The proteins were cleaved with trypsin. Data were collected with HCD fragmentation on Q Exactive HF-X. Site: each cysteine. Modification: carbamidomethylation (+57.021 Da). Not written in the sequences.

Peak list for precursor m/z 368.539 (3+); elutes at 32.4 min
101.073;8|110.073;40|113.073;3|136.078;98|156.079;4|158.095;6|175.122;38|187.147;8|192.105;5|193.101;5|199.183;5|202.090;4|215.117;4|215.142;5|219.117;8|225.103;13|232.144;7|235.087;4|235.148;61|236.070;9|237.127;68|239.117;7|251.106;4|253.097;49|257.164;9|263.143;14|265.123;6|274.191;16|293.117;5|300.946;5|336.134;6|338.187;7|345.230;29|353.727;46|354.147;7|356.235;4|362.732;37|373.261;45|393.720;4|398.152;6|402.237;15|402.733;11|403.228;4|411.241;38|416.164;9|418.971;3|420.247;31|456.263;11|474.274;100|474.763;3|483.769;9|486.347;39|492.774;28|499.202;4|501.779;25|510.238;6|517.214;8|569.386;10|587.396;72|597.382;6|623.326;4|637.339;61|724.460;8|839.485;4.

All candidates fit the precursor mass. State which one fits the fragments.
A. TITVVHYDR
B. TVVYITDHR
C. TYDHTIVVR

Option C.

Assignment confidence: high, 99%
Peak labels:
mz,ion
110.07,immonium H
136.08,immonium Y
158.10,y1-17
175.12,y1
187.15,int(TI-28)
215.14,int(TI)
225.10,int(DH-28)
237.13,a2
239.12,int(HT)
253.10,int(DH)
257.16,y2-17
265.12,b2
274.19,y2
336.13,int(DHT-18)
353.73,y6-18^2
354.15,int(DHT)
356.24,y3-17
362.73,y6^2
373.26,y3
411.24,y7-18^2
416.16,int(YDH)
420.25,y7^2
486.35,y4
492.77,y8-18^2
499.20,b4-18
501.78,y8^2
517.21,b4
569.39,y5-18
587.40,y5
724.46,y6
839.49,y7